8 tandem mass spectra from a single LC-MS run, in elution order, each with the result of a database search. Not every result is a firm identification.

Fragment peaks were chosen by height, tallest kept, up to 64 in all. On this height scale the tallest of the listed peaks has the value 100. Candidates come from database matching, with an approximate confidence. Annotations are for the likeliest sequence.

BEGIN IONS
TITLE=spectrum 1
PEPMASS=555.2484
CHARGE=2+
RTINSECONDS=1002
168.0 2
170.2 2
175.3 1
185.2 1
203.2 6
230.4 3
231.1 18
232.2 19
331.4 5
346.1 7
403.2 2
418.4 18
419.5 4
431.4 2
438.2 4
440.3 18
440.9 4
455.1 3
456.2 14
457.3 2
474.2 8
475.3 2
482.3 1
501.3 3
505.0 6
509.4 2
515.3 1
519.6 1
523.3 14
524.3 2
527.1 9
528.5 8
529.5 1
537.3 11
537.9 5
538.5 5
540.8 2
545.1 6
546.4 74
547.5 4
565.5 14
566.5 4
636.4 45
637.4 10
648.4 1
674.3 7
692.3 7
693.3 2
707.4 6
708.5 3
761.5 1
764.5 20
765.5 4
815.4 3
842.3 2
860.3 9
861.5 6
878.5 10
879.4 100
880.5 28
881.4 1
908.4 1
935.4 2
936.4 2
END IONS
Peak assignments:
y2: 232.2
y3: 331.4
y4: 418.4
y5: 565.5
y6: 636.4
y7: 707.4
y8: 764.5
y9: 879.4
y9++: 440.3
y10++: 505.0
b2: 231.1
b3: 346.1
b5: 474.2
b6: 545.1
b7: 692.3
b9: 878.5
b10: 935.4
b5-H2O: 456.2
b6-H2O: 527.1
b7-H2O: 674.3
b9-H2O: 860.3
a2: 203.2
p-H2O++: 546.4
y4 M+1: 419.5
b5 M+1: 475.3
y5 M+1: 566.5
y6 M+1: 637.4
b7 M+1: 693.3
y7 M+1: 708.5
y8 M+1: 765.5
y9 M+1: 880.5
Proposed peptide: TQ[+0.9840]N[+0.9840]GAAM[+15.9949]SVGR
Match probability: 98%

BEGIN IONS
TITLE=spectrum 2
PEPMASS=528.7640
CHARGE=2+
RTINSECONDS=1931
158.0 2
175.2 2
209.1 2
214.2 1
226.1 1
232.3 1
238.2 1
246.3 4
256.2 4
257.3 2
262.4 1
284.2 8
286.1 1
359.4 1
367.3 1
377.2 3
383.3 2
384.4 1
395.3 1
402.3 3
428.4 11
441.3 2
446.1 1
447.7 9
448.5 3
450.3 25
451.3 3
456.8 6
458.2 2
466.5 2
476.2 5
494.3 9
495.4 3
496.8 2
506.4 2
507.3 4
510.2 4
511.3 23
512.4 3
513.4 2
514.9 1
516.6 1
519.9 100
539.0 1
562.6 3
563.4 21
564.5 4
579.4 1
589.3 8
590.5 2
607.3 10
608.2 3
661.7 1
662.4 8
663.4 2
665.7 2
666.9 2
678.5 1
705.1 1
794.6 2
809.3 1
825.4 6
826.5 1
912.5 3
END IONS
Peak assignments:
y4: 450.3
y5: 563.4
y6: 662.4
y7: 825.4
y8: 912.5
y8++: 456.8
b5: 494.3
b6: 607.3
y8-H2O++: 447.7
b4-H2O: 377.2
b5-H2O: 476.2
b6-H2O: 589.3
p-H2O++: 519.9
y4 M+1: 451.3
b5 M+1: 495.4
y5 M+1: 564.5
b6-H2O M+1: 590.5
b6 M+1: 608.2
y6 M+1: 663.4
y7 M+1: 826.5
Proposed peptide: SGSYVLN[+0.9840]STK
Match probability: 98%

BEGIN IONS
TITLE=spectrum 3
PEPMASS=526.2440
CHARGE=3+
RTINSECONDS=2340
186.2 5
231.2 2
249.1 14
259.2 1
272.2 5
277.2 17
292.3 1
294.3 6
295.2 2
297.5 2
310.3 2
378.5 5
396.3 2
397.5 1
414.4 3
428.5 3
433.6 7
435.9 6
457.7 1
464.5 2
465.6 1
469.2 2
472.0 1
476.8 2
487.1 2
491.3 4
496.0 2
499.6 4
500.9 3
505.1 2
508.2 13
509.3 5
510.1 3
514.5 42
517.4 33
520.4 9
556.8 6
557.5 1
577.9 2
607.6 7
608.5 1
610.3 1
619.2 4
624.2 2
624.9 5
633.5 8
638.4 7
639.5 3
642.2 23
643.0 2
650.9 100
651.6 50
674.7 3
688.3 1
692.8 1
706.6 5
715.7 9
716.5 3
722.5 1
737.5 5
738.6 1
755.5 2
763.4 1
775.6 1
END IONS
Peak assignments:
y2: 294.3
y7++: 435.9
y9++: 556.8
y10++: 607.6
y11++: 650.9
b2: 277.2
b10++: 577.9
a2: 249.1
b11++ or y11-H2O++: 642.2
y12++ or b12++: 715.7
p-H2O+++: 520.4
Proposed peptide: FESTLEN[+0.9840]GM[+15.9949]KEFK
Match probability: 90%
Protein match: Alanine--tRNA ligase (alaS, A0A1M5ZIY5)
Taxon: Butyrivibrio fibrisolvens

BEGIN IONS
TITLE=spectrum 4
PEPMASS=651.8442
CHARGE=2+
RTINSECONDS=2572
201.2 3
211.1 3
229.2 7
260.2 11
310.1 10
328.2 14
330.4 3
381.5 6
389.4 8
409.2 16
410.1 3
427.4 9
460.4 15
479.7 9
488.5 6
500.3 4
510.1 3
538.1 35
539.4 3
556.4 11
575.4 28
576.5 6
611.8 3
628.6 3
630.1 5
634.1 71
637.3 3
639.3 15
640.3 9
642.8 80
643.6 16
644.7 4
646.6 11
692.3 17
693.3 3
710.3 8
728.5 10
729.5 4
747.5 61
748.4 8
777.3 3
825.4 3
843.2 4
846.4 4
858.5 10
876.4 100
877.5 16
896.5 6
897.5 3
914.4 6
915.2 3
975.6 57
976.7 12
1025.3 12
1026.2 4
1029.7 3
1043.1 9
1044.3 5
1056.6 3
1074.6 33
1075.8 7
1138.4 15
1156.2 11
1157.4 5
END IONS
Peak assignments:
y2: 260.2
y3: 389.4
y4: 460.4
y5: 575.4
y6: 646.6
y7: 747.5
y8: 876.4
y9: 975.6
y9++: 488.5
y10: 1074.6
y10++: 538.1
b2: 229.2
b3: 328.2
b4: 427.4
b5: 556.4
b7: 728.5
b9: 914.4
y8-H2O: 858.5
y10-H2O: 1056.6
b2-H2O: 211.1
b3-H2O: 310.1
b4-H2O: 409.2
b5-NH3: 539.4
b6-H2O: 639.3
b8-H2O: 825.4
b9-H2O: 896.5
a2: 201.2
p-H2O++: 642.8
b4-H2O M+1: 410.1
y5 M+1: 576.5
y7 M+1: 748.4
y8 M+1: 877.5
b9 M+1: 915.2
y9 M+1: 976.7
Proposed peptide: Q[+0.9840]VVVETADAEIK
Match probability: 99%
Protein match: Pyruvate, phosphate dikinase (SAMN02745229_00955, A0A1M5W8Z3)
Taxon: Butyrivibrio fibrisolvens

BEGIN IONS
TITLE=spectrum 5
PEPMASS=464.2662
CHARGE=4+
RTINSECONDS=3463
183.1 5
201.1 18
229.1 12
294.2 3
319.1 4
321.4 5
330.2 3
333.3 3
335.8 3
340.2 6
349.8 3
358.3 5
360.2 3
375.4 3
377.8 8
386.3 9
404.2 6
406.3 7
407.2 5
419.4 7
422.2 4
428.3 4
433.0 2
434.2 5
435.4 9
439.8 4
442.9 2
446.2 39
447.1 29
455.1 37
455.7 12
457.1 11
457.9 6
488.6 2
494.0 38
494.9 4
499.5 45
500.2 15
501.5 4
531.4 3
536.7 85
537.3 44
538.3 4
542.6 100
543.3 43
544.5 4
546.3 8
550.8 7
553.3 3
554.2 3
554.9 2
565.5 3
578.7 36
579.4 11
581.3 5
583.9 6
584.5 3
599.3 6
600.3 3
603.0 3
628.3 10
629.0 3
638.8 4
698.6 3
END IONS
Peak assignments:
y8++: 494.0
y10++: 578.7
y10+++: 386.3
y11++: 628.3
y12+++: 457.1
y14+++: 542.6
b2: 229.1
b3: 358.3
b5: 599.3
b9++: 499.5
a2: 201.1
b5 M+1: 600.3
Proposed peptide: DLEQIVGLQ[+0.9840]TDKPLKR
Match probability: 80%
Competing matches: DLEQIVGLQTDKPLKR picked at isotope +1 10%

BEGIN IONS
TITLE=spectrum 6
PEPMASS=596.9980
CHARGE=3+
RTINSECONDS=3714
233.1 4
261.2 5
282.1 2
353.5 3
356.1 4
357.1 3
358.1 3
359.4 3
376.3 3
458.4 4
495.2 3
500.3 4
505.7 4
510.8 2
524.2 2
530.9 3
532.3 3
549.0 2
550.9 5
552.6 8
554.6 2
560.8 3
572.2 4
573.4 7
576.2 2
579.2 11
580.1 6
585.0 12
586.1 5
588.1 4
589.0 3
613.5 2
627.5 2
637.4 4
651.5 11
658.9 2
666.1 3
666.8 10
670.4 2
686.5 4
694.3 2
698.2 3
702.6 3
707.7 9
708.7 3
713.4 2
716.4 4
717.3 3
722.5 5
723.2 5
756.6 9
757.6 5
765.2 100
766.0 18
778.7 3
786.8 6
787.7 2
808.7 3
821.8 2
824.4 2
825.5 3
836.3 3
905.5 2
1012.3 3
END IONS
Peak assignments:
y4: 458.4
y5: 573.4
y6: 686.5
y11++: 651.5
y13++: 765.2
b2: 261.2
b11++: 666.8
y12++ or b12-NH3++: 707.7
Proposed peptide: FINLTKEQQ[+0.9840]LDVIAR
Match probability: 45%
Competing matches: FINLTKEQ[+0.9840]QLDVIAR 45%
Protein match: Formate acetyltransferase (SAMN02745229_02783, A0A1M5ZWD1)
Taxon: Butyrivibrio fibrisolvens

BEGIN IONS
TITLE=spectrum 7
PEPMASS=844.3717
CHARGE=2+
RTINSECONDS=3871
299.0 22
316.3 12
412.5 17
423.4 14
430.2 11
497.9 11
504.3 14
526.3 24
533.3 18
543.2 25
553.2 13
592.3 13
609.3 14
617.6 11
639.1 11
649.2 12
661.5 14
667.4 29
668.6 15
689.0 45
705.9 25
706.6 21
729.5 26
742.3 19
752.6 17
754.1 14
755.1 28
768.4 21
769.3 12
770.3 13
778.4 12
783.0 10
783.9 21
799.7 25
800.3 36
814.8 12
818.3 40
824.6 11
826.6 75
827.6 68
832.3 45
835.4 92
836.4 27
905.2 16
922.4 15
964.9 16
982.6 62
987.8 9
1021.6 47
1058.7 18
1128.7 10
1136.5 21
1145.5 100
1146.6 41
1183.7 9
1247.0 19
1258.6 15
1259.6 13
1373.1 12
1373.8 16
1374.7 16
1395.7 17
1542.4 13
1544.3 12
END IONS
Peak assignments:
y3: 423.4
y5: 667.4
y8: 982.6
y9: 1145.5
y10: 1258.6
y11: 1373.8
b4: 430.2
b5: 543.2
b6: 706.6
b8: 922.4
b9: 1021.6
b10: 1136.5
b5-NH3: 526.3
b7-NH3: 818.3
b12-NH3: 1395.7
y5 M+1: 668.6
y9 M+1: 1146.6
y10 M+1: 1259.6
y11 M+1: 1374.7
Proposed peptide: NAQ[+0.9840]DIYESVDEFEK
Match probability: 75%
Competing matches: N[+0.9840]AQDIYESVDEFEK 20%
Protein match: Phosphoribosylformylglycinamidine synthase (SAMN02745229_03150, A0A1M6BFQ8)
Taxon: Butyrivibrio fibrisolvens

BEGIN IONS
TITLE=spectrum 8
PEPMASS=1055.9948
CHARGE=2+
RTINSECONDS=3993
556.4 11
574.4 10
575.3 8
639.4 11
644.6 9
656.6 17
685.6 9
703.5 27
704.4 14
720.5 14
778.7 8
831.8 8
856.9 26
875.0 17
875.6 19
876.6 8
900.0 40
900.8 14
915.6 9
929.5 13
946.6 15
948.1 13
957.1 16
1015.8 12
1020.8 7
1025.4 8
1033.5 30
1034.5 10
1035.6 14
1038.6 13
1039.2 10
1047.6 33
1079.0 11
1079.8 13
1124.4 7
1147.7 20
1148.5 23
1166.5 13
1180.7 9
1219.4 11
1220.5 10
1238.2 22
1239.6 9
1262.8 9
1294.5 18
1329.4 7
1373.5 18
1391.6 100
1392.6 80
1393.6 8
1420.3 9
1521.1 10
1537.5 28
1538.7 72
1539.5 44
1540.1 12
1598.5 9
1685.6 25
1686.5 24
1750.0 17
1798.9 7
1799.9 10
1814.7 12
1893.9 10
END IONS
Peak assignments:
y6: 574.4
y9: 875.6
y10: 946.6
y11: 1033.5
y12: 1180.7
y14: 1294.5
y15: 1391.6
y16: 1538.7
y17: 1685.6
y18: 1798.9
y18++: 900.0
y20++: 1020.8
b6: 720.5
b17: 1750.0
b19: 1893.9
y10-NH3: 929.5
b11-H2O: 1147.7
b11-NH3: 1148.5
b5-NH3 or y6-H2O: 556.4
y7 or b6-NH3: 703.5
y9 M+1: 876.6
y11 M+1: 1034.5
y15 M+1: 1392.6
y17 M+1: 1686.5
y18 M+1: 1799.9
Proposed peptide: AQIIM[+15.9949]FPGGFSAGDEPDGSAK
Match probability: 99%

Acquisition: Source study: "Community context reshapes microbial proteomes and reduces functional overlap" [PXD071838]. Seven gut bacterial species were grown in YCFA medium with wheat straw fiber or fructose as single cultures, pairwise cultures and four-member consortia to test how community partners reshape each species' proteome. Cell pellets and culture supernatants were profiled by GeLC-MS/MS or fractionated shotgun proteomics. Proteolytic enzyme: trypsin. Fragment ions were generated by CID. Fragments were measured at unit resolution, so match them within 0.5 m/z.